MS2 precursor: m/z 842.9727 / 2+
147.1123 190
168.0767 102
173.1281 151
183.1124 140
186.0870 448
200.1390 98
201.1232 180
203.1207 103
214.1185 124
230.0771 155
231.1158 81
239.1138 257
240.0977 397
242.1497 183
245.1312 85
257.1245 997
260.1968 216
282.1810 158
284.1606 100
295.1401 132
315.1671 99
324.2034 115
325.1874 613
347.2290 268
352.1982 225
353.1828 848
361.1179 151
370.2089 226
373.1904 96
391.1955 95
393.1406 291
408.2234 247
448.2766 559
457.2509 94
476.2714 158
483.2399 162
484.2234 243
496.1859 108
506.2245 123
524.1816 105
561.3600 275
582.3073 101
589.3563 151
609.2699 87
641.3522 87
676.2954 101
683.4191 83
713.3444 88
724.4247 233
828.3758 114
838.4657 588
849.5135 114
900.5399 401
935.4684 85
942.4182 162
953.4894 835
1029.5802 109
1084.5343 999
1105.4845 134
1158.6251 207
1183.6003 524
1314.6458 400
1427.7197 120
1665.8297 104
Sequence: VTVNIEEPTIITDLK (high)
Modifications: none
Formula: C75H129N17O26
Intensity explained: 14%
Cleavages seen: 8 of 14
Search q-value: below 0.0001
From protein: VWFA domain-containing protein (g.33904, A0A1B6GTQ8)
Residues: 157-171
Observed mass: 1683.931 Da
Stretches of unproven order: V1-T2, V3-I5, P8-I10, T12-D13
Peak assignments:
y1+ 147.1123
y2+ 260.1968
y4+ 476.2714
y5+ 589.3563
y8+ 900.5399
y9+ 1029.5802
y10+ 1158.6251
b2+ 201.1232
b2-H2O+ 183.1124
b3-H2O+ 282.1810
a2+ 173.1281

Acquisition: Sample details: organism: Cuerna striata; material: spermatostyles (pooled from several males); extract: SDS-PAGE gel slice, in-gel tryptic digest; fraction: gel slice 3. The enzyme used for digestion was trypsin. Which instrument? Orbitrap Fusion Lumos.